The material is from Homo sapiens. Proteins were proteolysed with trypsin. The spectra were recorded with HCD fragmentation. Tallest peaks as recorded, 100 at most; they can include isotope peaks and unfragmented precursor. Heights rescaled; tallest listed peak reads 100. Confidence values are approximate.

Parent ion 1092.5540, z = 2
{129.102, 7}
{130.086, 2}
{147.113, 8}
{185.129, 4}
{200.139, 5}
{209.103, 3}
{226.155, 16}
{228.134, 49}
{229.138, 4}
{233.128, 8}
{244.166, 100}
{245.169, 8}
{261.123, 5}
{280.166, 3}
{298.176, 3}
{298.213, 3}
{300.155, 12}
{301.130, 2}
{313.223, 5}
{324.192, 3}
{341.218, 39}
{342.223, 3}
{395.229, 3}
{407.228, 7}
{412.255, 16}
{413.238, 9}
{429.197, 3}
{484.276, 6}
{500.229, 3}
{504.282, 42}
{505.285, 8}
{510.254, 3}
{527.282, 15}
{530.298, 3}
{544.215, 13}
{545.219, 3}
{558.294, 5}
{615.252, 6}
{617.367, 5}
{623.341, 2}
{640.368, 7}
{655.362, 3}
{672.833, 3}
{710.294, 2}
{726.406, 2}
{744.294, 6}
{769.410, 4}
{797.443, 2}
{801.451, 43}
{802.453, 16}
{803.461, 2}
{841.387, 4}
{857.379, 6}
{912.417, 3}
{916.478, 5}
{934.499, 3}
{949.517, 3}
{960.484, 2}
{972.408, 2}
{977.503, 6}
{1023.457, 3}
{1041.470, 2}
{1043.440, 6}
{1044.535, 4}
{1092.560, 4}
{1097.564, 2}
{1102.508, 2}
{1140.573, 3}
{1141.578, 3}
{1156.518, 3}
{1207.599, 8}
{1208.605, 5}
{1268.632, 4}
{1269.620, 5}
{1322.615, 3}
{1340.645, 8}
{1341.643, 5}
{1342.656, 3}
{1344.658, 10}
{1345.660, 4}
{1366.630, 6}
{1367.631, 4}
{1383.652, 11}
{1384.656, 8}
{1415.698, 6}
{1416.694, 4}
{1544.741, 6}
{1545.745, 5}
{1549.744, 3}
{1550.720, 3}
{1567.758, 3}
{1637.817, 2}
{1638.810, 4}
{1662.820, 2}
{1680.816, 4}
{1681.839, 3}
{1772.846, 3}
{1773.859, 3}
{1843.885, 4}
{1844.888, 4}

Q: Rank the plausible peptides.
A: [Carbamyl]-ALLADIEAHYQDPSLPYPK, confident, 99%

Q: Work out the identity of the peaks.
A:
  147.113 y1
  244.166 y2
  407.228 y3
  504.282 y4
  617.367 y5
  801.451 y7
  916.478 y8
  1044.535 y9
  1207.599 y10
  1344.658 y11
  672.833 y11++
  1415.698 y12
  1544.741 y13
  1772.846 y15
  1843.885 y16
  228.134 b2
  341.218 b3
  412.255 b4
  527.282 b5
  640.368 b6
  769.410 b7
  977.503 b9
  1140.573 b10
  1268.632 b11
  1383.652 b12
  1680.816 b15
  129.102 y1-H2O
  130.086 y1-NH3
  226.155 y2-H2O
  1366.630 b12-NH3
  1550.720 b14-NH3
  1662.820 b15-H2O
  200.139 a2
  313.223 a3
  949.517 a9
  1092.560 precursor++
  185.129 LA internal
  209.103 AH internal
  233.128 PY-CO internal
  261.123 PY internal
  280.166 PSL-H2O internal
  298.176 PSL internal
  298.213 LLA internal
  300.155 LAD internal
  301.130 HY internal
  395.229 PSLP internal
  413.238 LLAD internal
  429.197 ADIE internal
  500.229 AHYQ internal
  544.215 HYQD internal
  558.294 PSLPY internal
  229.138 b2 isotope
  245.169 y2 isotope
  342.223 b3 isotope
  505.285 y4 isotope
  545.219 HYQD internal isotope
  802.453 y7 isotope
  803.461 y7 2nd isotope
  1141.578 b10 isotope
  1208.605 y10 isotope
  1345.660 y11 isotope
  1367.631 b12-NH3 isotope
  1384.656 b12 isotope
  1416.694 y12 isotope
  1545.745 y13 isotope
  1773.859 y15 isotope
  1844.888 y16 isotope

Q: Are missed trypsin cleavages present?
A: No site was missed.

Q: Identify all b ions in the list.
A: b2, b3, b4, b5, b6, b7, b9, b10, b11, b12 and b15.

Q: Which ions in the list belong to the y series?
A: y1, y2, y3, y4, y5, y7, y8, y9, y10, y11, y12, y13, y15 and y16.